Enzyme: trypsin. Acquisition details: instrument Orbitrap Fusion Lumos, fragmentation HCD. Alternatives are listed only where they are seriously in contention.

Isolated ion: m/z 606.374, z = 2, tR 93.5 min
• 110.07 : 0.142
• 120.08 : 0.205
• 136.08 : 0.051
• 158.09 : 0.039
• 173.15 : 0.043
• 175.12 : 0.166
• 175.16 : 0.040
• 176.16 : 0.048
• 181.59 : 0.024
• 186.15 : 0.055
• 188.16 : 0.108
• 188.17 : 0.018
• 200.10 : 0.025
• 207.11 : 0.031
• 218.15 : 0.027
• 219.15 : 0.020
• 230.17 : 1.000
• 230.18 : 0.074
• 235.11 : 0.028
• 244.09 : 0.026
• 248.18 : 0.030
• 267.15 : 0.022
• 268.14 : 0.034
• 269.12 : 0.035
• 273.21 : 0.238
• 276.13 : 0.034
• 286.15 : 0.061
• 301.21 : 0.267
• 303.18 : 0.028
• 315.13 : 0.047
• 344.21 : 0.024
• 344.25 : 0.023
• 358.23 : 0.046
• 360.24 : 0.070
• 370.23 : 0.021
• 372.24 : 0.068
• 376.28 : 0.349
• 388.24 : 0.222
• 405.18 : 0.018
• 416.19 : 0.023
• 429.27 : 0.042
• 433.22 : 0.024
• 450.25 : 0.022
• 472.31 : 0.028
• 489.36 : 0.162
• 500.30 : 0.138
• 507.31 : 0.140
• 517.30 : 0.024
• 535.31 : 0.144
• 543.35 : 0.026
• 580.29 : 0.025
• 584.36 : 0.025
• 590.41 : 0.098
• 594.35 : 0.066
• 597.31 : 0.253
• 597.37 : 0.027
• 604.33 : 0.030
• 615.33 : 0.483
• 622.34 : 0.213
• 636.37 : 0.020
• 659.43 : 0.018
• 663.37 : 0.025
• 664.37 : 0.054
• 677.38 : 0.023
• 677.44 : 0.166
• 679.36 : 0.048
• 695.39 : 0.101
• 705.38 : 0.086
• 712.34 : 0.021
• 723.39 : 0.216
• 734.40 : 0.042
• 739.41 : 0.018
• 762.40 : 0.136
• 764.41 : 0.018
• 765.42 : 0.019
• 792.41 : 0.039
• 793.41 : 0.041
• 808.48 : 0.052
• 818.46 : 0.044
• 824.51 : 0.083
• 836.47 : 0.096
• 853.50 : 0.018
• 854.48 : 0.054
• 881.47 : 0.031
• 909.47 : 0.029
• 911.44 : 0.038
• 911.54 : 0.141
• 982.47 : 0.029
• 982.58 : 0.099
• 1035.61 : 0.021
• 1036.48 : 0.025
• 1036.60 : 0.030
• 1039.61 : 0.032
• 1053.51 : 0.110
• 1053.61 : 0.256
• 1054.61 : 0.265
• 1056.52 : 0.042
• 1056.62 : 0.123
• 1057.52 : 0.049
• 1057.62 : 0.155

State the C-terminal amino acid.
Lysine, written K.

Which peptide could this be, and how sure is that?
(tmt)-ASFSTLK(tmt)
Confidence: confident, 99%

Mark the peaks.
[(376.28, "y1"), (489.36, "y2"), (590.41, "y3"), (677.44, "y4"), (824.51, "y5"), (911.54, "y6"), (301.21, "b1"), (388.24, "b2"), (535.31, "b3"), (622.34, "b4"), (723.39, "b5"), (836.47, "b6"), (659.43, "y4-18"), (370.23, "b2-18"), (517.30, "b3-18"), (604.33, "b4-18"), (705.38, "b5-18"), (818.46, "b6-18"), (273.21, "a1"), (360.24, "a2"), (507.31, "a3"), (594.35, "a4"), (695.39, "a5"), (808.48, "a6"), (597.37, "precursor-18^2+"), (120.08, "immonium F"), (230.17, "whole tag")]

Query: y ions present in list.
y1, y2, y3, y4, y5 and y6.

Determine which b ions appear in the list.
b1, b2, b3, b4, b5 and b6.